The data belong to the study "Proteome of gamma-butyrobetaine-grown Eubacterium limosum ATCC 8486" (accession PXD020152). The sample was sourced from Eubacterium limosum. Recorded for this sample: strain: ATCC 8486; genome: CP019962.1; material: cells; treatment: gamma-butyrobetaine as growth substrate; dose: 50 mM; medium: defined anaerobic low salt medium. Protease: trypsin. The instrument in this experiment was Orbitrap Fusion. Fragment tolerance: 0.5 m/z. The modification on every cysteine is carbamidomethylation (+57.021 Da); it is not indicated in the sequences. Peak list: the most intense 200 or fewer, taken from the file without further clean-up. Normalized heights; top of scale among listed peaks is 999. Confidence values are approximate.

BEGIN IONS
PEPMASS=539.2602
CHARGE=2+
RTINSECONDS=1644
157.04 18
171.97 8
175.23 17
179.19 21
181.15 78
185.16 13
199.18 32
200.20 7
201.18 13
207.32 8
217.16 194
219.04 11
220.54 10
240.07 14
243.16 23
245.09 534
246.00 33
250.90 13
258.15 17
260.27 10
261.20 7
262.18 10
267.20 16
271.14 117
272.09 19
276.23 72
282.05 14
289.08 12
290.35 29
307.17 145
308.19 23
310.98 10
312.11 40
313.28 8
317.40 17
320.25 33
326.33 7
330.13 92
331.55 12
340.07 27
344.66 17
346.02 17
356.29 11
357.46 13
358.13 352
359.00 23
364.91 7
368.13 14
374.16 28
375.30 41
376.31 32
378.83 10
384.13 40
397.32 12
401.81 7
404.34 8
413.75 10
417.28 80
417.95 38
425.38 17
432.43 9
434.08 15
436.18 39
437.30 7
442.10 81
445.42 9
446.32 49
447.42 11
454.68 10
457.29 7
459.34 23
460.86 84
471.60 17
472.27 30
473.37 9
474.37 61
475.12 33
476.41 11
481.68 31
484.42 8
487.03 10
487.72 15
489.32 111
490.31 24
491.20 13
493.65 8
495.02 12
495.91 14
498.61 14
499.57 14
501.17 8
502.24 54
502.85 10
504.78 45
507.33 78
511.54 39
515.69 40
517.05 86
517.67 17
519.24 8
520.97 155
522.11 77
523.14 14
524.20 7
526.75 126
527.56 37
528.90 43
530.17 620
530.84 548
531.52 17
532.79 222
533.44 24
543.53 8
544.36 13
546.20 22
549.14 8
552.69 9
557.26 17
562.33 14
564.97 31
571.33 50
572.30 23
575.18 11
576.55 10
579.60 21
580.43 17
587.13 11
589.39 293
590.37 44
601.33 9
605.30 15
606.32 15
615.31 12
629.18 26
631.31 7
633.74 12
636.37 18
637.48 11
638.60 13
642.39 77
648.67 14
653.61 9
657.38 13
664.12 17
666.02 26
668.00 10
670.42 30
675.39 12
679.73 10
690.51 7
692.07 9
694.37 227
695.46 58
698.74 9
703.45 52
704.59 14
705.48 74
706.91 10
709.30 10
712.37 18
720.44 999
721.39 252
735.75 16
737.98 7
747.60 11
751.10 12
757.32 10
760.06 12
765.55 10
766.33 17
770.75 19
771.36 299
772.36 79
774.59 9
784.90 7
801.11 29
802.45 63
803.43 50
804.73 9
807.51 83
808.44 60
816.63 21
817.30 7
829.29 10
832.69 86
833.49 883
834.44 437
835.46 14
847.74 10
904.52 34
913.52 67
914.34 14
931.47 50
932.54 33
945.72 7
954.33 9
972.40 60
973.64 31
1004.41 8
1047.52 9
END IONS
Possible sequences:
* DEIMDVVEK 0.99
Modifications: none
Molecular formula: C45H76N10O18S
Share of listed intensity explained: 49%
Bond coverage: 7 of 8
Protein match: (4Fe-4S)-binding protein (B2M23_04635, A0AAC9QSI0)
Protein positions: 249-257
Taxon: Eubacterium limosum
Observed mass: 1076.506 Da
Residues the ladder does not order: D1-E2
Marked peaks:
217.16  a(2)
245.09  b(2)
276.23  y(2)
330.13  a(3)
358.13  b(3)
359.00  b(3) isotope
375.30  y(3)
474.37  y(4)
489.32  b(4)
490.31  b(4) isotope
530.17  parent-H2O++
571.33  y(5)-H2O
589.39  y(5)
590.37  y(5) isotope
720.44  y(6)
721.39  y(6) isotope
802.45  b(7)
833.49  y(7)
834.44  y(7) isotope
913.52  b(8)-H2O
914.34  b(8)-H2O isotope
931.47  b(8)
932.54  b(8) isotope